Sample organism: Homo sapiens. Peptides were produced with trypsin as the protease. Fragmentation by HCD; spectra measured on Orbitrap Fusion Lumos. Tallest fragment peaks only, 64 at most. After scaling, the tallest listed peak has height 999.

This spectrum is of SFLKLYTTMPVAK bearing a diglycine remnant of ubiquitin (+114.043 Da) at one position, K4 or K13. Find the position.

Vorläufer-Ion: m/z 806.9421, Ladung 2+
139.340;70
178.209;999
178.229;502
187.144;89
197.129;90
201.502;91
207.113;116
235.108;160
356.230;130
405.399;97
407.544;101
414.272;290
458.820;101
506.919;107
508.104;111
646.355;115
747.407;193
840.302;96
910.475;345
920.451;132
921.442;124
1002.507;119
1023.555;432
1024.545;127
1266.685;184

SFLK(+114.04)LYTTMPVAK, modified at K4. On the basis of y4 at 414.272, y8 at 910.475 and y9 at 1023.555, the site that fits is K4, not K13.

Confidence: confident, 99%
Fragment ions: 207.113 -> a2; 235.108 -> b2; 414.272 -> y4; 646.355 -> y6; 747.407 -> y7; 910.475 -> y8; 1023.555 -> y9